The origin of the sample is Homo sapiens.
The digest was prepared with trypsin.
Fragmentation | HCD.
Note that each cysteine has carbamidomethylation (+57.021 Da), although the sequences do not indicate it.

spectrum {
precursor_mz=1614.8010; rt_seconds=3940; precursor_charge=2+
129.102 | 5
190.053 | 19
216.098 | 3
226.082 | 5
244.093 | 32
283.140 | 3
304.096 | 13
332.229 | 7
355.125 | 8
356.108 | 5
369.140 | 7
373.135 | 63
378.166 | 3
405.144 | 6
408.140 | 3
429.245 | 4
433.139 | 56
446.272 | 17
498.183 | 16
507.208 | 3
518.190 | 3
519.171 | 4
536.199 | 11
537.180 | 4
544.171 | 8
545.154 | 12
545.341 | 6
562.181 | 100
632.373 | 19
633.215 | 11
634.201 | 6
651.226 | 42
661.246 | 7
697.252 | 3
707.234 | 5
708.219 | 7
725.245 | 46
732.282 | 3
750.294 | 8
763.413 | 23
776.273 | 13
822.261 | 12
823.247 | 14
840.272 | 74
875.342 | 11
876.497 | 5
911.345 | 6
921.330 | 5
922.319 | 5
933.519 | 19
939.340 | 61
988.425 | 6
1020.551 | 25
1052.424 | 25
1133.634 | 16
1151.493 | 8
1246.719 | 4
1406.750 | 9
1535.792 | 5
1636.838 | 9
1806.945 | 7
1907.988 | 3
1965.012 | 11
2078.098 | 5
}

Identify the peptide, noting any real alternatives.
[Acetyl]-M[Oxidation]NEEYDVIVLGTGLTECILSGIMSVNGKK - confident

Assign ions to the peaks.
562.181 (b4+) | 840.272 (b6+) | 373.135 (internal NEE) | 939.340 (b7+) | 433.139 (b3+) | 725.245 (b5+) | 244.093 (internal NE) | 1052.424 (b8+) | 1020.551 (y10+) | 763.413 (y7+) | 933.519 (y9+) | 632.373 (y6+) | 190.053 (b1+) | 446.272 (y4+) | 498.183 (b4-CH4SO+) | 1133.634 (y11+) | 823.247 (b6-NH3+) | 304.096 (b2+) | 776.273 (b6-CH4SO+) | 545.154 (b4-NH3+) | 822.261 (b6-H2O+) | 1965.012 (y19+) | 536.199 (internal NEEY) | 875.342 (b7-CH4SO+) | 1406.750 (y13+) | 1636.838 (y15+) | 355.125 (internal NEE-H2O) | 544.171 (b4-H2O+) | 1151.493 (b9+) | 369.140 (b3-CH4SO+) | 1806.945 (y17+) | 661.246 (b5-CH4SO+) | 708.219 (b5-NH3+) | 332.229 (y3+) | 405.144 (a3+) | 911.345 (a7+) | 988.425 (b8-CH4SO+) | 545.341 (y5+) | 921.330 (b7-H2O+) | 2078.098 (y20+) | 707.234 (b5-H2O+) | 1535.792 (y14+) | 226.082 (internal NE-H2O) | 129.102 (y1-H2O+) | 922.319 (b7-NH3+) | 876.497 (y8+) | 1246.719 (y12+) | 537.180 (internal EEYD) | 429.245 (y4-NH3+) | 507.208 (internal EYDV) | 216.098 (internal GTG) | 1907.988 (y18+) | 408.140 (internal EYD) | 697.252 (a5+) | 378.166 (internal YDV)

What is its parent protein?
Rab GDP dissociation inhibitor beta (GDI2, P50395), residues 1 to 29.

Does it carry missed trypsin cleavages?
Cleavage was missed after K28, for a total of 1.

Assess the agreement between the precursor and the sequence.
Theoretical m/z = 1614.7955, thus error = +3.4 ppm.

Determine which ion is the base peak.
The peak at m/z 562.181 comes from b4+, that is, the first 4 residues (MNEE), charge 1+.